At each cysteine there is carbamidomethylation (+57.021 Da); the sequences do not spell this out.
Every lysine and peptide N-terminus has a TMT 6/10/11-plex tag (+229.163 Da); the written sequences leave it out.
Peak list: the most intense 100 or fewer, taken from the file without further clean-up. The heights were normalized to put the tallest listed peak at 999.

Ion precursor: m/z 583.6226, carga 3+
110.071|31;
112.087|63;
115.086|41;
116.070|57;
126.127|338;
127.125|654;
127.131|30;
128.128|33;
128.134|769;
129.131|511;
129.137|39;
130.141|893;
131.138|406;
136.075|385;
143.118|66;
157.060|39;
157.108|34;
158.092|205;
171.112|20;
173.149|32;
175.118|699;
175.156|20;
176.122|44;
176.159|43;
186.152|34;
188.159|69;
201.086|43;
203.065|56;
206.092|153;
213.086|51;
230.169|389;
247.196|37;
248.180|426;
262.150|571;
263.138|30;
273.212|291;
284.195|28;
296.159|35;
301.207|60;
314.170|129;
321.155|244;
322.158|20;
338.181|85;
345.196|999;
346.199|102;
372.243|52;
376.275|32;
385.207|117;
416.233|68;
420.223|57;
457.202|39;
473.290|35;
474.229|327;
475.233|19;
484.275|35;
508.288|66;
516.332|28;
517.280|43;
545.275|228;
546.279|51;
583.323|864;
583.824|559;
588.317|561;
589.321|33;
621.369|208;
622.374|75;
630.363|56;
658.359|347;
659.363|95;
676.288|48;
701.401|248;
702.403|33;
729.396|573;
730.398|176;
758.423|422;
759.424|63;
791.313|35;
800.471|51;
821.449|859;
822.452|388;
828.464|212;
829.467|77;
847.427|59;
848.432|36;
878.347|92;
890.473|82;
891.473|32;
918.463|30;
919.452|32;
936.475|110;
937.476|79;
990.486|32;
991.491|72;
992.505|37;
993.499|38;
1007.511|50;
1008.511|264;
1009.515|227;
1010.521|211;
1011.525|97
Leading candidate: AATDLGISDSDPDSR
Estimated probability: 0.99
Other possibilities: none found
Modified residues: only the fixed ones
Chemical formula: C68[13C]4H118N19[15N]O30
Monoisotopic mass: 1747.8427 Da
Mass error: +1.9 ppm
Neutral mass: 1747.846 Da
Ion assignments:
112.09	Imm-R-NH3
126.13	reporter
127.13	reporter
127.13	reporter
128.13	reporter
128.13	reporter
129.13	reporter
129.14	reporter
130.14	reporter
131.14	reporter
157.11	y1-H2O
158.09	y1-NH3
175.12	y1
176.12	y1 iso1
230.17	whole tag
262.15	y2
273.21	a1
284.20	internal LGI
301.21	b1
372.24	b2
457.20	y4-NH3
473.29	b3
474.23	y4
475.23	y4 iso1
588.32	b4
589.32	b4 iso1
676.29	y6
701.40	b5
702.40	b5 iso1
758.42	b6
759.42	b6 iso1
791.31	y7
878.35	y8

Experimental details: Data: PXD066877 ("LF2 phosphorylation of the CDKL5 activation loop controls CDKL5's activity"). The sample was prepared from Chlamydomonas reinhardtii. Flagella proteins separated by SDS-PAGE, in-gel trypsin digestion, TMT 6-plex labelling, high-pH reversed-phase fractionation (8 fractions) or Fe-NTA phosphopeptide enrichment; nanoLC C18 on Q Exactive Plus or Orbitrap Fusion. Sample conditions: method: TMT 6-plex, Q Exactive Plus. Enzymatic digestion was performed using trypsin. Fragmentation mode: HCD.